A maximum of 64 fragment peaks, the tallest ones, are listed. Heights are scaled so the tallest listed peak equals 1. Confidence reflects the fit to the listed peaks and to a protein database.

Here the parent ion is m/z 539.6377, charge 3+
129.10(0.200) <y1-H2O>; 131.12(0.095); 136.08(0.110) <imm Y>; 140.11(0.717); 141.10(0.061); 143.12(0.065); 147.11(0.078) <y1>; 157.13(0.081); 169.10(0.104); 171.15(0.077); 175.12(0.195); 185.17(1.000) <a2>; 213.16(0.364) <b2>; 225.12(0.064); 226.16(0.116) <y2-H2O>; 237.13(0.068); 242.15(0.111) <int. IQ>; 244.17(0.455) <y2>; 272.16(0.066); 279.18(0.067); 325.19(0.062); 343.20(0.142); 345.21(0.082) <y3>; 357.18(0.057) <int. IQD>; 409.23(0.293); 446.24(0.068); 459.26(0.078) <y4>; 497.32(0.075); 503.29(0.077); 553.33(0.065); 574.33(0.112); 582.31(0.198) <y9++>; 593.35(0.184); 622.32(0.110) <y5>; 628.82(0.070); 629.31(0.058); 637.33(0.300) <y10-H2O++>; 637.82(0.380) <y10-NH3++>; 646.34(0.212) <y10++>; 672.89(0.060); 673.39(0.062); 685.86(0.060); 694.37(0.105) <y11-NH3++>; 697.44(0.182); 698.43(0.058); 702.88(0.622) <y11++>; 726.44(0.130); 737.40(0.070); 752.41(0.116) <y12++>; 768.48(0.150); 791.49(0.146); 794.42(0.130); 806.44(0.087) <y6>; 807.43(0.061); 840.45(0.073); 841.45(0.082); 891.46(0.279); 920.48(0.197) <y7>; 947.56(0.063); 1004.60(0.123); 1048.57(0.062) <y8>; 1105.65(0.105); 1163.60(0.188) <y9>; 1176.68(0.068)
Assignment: LVIQDKNK(prop)YNTPK (high, 90%)
Mods: propionylation on K8; Theoretical neutral mass: 1615.8934 Da; Precursor error: -1.3 ppm; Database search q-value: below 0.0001; Precursor neutral mass: 1615.891 Da; Residues whose order the peaks leave open: none

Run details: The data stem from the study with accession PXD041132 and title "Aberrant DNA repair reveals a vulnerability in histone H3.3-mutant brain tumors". The biological material was derived from Homo sapiens. Recorded for this sample: strain: U2OS; material: cells (histone gel bands from total extract). Protease used: trypsin. The measurements used Q Exactive HF as the mass spectrometer and HCD for fragmentation.